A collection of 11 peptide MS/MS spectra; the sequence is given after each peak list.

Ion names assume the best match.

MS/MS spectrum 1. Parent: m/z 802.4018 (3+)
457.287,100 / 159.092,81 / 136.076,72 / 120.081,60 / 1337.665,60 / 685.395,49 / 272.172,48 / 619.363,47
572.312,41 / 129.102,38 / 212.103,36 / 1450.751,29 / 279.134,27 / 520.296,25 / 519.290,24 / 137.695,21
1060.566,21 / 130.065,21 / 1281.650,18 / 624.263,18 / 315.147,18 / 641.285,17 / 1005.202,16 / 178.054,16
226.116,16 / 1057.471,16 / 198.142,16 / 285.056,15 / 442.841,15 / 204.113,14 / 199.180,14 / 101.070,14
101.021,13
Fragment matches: {"y2": 272.17, "y4": 457.29, "y5": 572.31, "y6": 685.40, "y9": 1060.57, "y12": 1337.67, "y13": 1450.75, "b2": 212.10, "b7": 641.29, "b7-17": 624.26, "Imm-Q": 101.07, "Imm-F": 120.08, "Imm-Y": 136.08, "Imm-W": 159.09}
ID: NPDGSVAWQLGGYDFLLDGKPR
Posterior probability: 0.90
Could also be: none close
Calculated mass: 2404.1812 Da
Precursor neutral mass: 2404.184 Da

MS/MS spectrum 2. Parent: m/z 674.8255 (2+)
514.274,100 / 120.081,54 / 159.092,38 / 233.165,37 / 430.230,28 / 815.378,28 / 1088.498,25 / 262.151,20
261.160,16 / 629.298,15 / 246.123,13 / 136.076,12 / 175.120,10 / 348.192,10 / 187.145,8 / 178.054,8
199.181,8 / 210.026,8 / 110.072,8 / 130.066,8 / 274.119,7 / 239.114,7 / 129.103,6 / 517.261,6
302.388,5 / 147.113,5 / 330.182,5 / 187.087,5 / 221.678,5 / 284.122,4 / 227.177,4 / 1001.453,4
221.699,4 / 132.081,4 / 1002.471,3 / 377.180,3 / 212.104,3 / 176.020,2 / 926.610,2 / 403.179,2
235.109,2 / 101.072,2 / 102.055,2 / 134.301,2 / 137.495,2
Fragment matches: {"y1": 175.12, "y4": 514.27, "y5": 629.30, "y6": 815.38, "y7": 1001.45, "y8": 1088.50, "b2": 261.16, "b3": 348.19, "b3-18": 330.18, "a2": 233.17, "int PN": 212.10, "int FS": 235.11, "int SW-28": 246.12, "int SW": 274.12, "Imm-Q": 101.07, "Imm-F": 120.08, "Imm-W": 159.09}
ID: LFSWWDPNQR
Posterior probability: 0.99
Could also be: none close
Calculated mass: 1347.6360 Da
Precursor neutral mass: 1347.636 Da

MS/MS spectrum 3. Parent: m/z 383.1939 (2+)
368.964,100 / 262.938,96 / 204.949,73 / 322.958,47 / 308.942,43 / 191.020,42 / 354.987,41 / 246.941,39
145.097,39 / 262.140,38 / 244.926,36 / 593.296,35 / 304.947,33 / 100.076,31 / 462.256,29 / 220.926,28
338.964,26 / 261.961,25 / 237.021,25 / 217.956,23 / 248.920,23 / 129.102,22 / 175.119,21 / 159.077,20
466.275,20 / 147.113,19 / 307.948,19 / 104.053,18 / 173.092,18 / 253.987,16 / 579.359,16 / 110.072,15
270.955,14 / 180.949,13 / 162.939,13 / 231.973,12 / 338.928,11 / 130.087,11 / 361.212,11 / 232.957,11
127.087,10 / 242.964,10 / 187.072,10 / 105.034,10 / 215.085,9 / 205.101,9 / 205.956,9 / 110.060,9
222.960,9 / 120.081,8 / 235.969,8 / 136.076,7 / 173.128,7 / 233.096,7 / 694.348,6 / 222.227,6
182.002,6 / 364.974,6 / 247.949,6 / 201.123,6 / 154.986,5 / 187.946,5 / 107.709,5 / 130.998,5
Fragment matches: {"y1": 147.11, "y2": 262.14, "y3": 361.21, "y4": 462.26, "y5": 593.30, "y6": 694.35, "b2": 173.09, "y1-18": 129.10, "y1-17": 130.09, "a2": 145.10, "Imm-M": 104.05}
ID: ATMTVDK
Posterior probability: 0.99
Could also be: none close
Calculated mass: 764.3738 Da
Precursor neutral mass: 764.373 Da

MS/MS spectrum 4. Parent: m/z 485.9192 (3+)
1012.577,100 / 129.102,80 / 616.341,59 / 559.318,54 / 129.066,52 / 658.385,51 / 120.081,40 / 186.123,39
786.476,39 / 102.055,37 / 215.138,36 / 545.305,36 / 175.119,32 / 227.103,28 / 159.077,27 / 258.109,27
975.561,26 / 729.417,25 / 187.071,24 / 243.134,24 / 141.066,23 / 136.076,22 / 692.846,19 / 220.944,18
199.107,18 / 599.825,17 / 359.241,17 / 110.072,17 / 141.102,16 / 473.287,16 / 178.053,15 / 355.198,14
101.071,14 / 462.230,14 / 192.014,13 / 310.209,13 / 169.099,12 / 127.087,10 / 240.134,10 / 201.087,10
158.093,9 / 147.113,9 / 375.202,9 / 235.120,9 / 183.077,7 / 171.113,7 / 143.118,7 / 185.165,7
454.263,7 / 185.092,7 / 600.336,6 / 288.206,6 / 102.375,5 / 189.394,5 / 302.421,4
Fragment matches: {"y1": 175.12, "y2": 288.21, "y3": 359.24, "y5": 559.32, "y6": 658.39, "y7": 786.48, "y9": 1012.58, "y11^2": 599.83, "y13^2": 692.85, "b2": 129.07, "b3": 258.11, "y1-17": 158.09, "a2": 101.07, "int PEK": 355.20, "int PEKV": 454.26, "Imm-E": 102.06}
ID: AGEADPEKVAEALR
Posterior probability: 0.99
Could also be: none close
Calculated mass: 1454.7365 Da
Precursor neutral mass: 1454.736 Da

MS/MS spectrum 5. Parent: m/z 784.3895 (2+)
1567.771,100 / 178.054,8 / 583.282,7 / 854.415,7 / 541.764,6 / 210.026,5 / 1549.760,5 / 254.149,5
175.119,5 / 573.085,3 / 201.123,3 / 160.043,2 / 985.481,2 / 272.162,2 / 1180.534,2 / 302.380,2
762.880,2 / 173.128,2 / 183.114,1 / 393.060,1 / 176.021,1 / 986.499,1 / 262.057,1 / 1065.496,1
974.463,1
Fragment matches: {"y1": 175.12, "y5": 583.28, "y7": 854.42, "y9^2": 541.76, "b2": 201.12, "b3": 272.16, "b9": 985.48, "y9-17": 1065.50, "y10-17": 1180.53, "b2-18": 183.11, "b3-18": 254.15, "a2": 173.13, "precursor": 1567.77}
ID: VTAVDLDRDSYTGR
Posterior probability: 0.90
Could also be: none close
Calculated mass: 1566.7638 Da
Precursor neutral mass: 1566.764 Da

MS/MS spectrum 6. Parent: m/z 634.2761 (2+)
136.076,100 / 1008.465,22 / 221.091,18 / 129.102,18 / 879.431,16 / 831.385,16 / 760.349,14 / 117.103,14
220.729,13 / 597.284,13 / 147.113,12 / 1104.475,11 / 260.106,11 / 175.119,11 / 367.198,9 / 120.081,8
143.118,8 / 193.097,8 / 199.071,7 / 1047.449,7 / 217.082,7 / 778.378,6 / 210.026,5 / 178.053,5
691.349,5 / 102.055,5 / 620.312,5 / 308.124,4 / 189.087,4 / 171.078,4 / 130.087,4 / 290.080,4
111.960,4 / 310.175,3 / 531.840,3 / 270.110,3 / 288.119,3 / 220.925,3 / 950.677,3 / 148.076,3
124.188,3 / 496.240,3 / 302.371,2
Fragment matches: {"y1": 147.11, "y2": 310.18, "y3": 367.20, "y4": 496.24, "y5": 597.28, "y6": 760.35, "y7": 831.39, "y9": 1047.45, "y10": 1104.48, "b2": 221.09, "b3": 308.12, "y1-18": 129.10, "y1-17": 130.09, "a2": 193.10, "int SE-28": 189.09, "int SE-18": 199.07, "int SE": 217.08, "int SEA-18": 270.11, "int SEA": 288.12, "Imm-E": 102.06, "Imm-Y": 136.08}
ID: YGSEAYTEGYK
Posterior probability: 0.99
Could also be: none close
Calculated mass: 1266.5404 Da
Precursor neutral mass: 1266.538 Da

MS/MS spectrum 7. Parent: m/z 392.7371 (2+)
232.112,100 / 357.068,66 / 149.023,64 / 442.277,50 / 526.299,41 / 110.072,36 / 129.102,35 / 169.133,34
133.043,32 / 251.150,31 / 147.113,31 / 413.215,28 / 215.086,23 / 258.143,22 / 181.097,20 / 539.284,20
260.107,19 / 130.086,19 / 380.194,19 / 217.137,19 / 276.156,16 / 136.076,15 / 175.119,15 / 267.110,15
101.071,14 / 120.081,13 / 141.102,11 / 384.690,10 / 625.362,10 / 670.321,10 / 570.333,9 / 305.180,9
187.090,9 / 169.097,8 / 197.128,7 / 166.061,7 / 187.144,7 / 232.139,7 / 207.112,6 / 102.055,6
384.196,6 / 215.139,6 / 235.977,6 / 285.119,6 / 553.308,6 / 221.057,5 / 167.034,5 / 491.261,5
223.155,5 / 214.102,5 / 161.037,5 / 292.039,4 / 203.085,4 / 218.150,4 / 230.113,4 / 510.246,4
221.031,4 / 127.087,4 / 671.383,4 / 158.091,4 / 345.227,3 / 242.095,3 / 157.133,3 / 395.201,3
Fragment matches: {"y1": 175.12, "y2": 232.14, "y3": 345.23, "y4": 442.28, "y5": 570.33, "y6": 671.38, "b2": 215.14, "y1-17": 158.09, "y5-17": 553.31, "b2-18": 197.13, "a2": 187.14, "Imm-Q": 101.07}
ID: LTQPIGR
Posterior probability: 0.90
Could also be: none close
Calculated mass: 783.4603 Da
Precursor neutral mass: 783.460 Da

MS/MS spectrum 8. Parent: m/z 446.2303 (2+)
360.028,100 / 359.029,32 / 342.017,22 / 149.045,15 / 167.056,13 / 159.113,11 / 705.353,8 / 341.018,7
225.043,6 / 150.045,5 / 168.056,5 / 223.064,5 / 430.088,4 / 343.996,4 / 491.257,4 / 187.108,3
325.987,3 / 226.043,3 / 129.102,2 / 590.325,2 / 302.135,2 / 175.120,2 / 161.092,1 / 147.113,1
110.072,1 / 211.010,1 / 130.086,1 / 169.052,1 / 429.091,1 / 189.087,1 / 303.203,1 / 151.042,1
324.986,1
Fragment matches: {"y1": 175.12, "y5": 491.26, "y6": 590.33, "y7": 705.35, "b2": 187.11, "b3": 302.14, "a2": 159.11}
ID: SVDVSSAAR
Posterior probability: 0.90
Could also be: none close
Calculated mass: 890.4458 Da
Precursor neutral mass: 890.446 Da

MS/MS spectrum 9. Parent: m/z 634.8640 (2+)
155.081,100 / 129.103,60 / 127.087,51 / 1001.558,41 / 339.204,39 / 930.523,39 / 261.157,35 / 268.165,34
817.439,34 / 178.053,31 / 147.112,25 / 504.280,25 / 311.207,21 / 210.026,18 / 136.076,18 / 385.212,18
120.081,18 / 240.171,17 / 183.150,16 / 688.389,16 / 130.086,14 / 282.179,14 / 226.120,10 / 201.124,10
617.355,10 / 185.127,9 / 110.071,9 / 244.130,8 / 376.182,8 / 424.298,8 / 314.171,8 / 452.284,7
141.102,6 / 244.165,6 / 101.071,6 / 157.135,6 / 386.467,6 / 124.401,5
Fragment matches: {"y1": 147.11, "y2": 261.16, "y3": 376.18, "y4": 504.28, "y5": 617.36, "y6": 688.39, "y7": 817.44, "y8": 930.52, "y9": 1001.56, "b2": 155.08, "b3": 268.17, "b4": 339.20, "b5": 452.28, "y1-18": 129.10, "y1-17": 130.09, "y2-17": 244.13, "a2": 127.09, "a3": 240.17, "a4": 311.21, "int IA-28": 157.14, "int IA": 185.13, "int PIA": 282.18, "int AIE": 314.17}
ID: GPIAIEAIKDNK
Posterior probability: 0.99
Could also be: none close
Calculated mass: 1267.7136 Da
Precursor neutral mass: 1267.713 Da

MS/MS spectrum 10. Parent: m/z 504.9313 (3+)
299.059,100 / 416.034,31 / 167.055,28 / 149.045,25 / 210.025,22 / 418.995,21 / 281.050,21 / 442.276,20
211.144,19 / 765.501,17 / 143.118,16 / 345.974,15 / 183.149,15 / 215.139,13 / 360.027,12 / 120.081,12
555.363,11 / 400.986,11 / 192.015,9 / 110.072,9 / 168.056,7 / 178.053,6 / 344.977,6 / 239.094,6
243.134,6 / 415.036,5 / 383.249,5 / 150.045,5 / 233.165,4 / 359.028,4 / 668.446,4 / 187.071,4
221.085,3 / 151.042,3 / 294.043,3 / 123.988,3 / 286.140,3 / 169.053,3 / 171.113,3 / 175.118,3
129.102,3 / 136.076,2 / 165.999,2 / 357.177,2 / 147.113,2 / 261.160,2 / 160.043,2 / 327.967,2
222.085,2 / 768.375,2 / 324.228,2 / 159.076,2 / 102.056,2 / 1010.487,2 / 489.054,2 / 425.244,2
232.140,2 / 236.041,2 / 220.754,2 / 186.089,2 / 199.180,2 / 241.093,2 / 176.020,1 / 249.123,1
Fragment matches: {"y1": 175.12, "y2": 232.14, "y7": 768.38, "y9": 1010.49, "b2": 261.16, "a2": 233.17, "Imm-E": 102.06, "Imm-H": 110.07, "Imm-F": 120.08}
ID: LFEILENGEHVGR
Posterior probability: 0.90
Could also be: none close
Calculated mass: 1511.7732 Da
Precursor neutral mass: 1511.772 Da

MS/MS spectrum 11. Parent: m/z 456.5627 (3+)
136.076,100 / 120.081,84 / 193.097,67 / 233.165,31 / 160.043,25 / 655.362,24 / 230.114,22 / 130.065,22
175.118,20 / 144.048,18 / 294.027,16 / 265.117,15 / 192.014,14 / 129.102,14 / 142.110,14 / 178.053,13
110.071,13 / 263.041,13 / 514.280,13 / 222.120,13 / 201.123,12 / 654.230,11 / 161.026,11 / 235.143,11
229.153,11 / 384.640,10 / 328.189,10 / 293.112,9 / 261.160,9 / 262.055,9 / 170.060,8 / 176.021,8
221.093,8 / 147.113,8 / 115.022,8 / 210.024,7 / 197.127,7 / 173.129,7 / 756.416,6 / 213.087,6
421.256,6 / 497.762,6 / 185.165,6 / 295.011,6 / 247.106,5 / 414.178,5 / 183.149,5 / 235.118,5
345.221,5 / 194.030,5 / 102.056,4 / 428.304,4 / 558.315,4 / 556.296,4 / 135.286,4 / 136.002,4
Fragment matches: {"y1": 175.12, "y3": 421.26, "y4": 558.32, "y5": 655.36, "y5^2": 328.19, "y6": 756.42, "b2": 221.09, "a2": 193.10, "int VT-28": 173.13, "int VT": 201.12, "int PH": 235.12, "int YE-28": 265.12, "int YE": 293.11, "Imm-E": 102.06, "Imm-H": 110.07, "Imm-F": 120.08, "Imm-Y": 136.08}
ID: GYEYVTPHFVR
Posterior probability: 0.99
Could also be: none close
Calculated mass: 1366.6670 Da
Precursor neutral mass: 1366.666 Da

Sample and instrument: The protease here was trypsin. Acquisition was done on Orbitrap Fusion. These are deconvoluted peaks, so an ion of higher charge, the precursor included, can appear at its 1+ m/z.